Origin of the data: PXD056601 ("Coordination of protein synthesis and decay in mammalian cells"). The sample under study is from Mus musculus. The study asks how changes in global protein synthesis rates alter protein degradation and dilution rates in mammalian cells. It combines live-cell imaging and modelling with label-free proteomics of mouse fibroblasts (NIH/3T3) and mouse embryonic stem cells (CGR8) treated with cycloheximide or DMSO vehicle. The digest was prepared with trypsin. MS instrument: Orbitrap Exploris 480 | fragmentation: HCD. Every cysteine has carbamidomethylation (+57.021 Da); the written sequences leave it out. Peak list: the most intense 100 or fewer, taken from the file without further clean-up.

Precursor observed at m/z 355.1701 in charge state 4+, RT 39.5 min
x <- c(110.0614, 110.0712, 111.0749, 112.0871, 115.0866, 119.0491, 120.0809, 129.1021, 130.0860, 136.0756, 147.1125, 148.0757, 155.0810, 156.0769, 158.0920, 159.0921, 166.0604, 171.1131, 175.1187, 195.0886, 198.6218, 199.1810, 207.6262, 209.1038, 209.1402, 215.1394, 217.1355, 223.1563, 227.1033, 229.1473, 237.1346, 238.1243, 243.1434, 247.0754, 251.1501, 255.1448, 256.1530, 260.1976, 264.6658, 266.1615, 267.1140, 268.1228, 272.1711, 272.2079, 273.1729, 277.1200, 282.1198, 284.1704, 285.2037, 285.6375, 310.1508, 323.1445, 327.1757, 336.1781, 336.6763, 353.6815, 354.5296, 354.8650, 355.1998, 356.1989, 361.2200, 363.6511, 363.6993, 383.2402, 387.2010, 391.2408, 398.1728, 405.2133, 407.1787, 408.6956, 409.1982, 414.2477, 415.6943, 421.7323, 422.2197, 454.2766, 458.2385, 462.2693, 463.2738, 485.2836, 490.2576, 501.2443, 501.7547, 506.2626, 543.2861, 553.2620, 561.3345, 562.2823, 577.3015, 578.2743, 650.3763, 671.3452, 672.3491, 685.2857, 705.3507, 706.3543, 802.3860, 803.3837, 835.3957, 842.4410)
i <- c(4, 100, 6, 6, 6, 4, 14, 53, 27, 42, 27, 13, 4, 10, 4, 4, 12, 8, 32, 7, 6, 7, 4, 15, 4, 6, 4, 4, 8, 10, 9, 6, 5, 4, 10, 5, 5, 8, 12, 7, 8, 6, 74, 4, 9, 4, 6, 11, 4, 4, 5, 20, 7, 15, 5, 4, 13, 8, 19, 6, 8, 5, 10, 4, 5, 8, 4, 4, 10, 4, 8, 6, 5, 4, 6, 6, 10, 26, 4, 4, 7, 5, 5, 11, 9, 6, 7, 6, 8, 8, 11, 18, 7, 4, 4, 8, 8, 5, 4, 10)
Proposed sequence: MYSGHGSHVTSVR
Conf.: 99%
Formula: C59H92N20O19S | Precursor error: -3.9 ppm | Intensity explained: 34% | Bonds covered: 7 of 12 | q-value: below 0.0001 | Protein match: Echinoderm microtubule-associated protein-like 3 (Eml3, Q8VC03) | Protein positions: 835-847 | Taxon: Mus musculus | Order not shown by the fragments: M1-Y2, S3-G4, G6-H8, S11-V12
Assignments:
| m/z | ion |
|---|---|
| 175.1187 | y1 |
| 361.2200 | y3 |
| 462.2693 | y4 |
| 561.3345 | y5 |
| 842.4410 | y8 |
| 421.7323 | y8(2+) |
| 490.2576 | y9(2+) |
| 327.1757 | y9(3+) |
| 562.2823 | y11(2+) |
| 158.0920 | y1-NH3 |
| 272.1711 | y5-H2O(2+) |
| 267.1140 | a2 |
| 282.1198 | internal-SGH |
| 110.0712 | Imm-H |
| 112.0871 | Imm-R-NH3 |
| 136.0756 | Imm-Y |
| 111.0749 | Imm-H M+1 |
| 463.2738 | y4 M+1 |
Likely co-fragmented peptide: RKEAADMLK [z=3] - y1 147.1125, y2 260.1976, b2 285.2037, b3 414.2477, b4 485.2836, y4 506.2626, y5 577.3015, b6 671.3452, b7 802.3860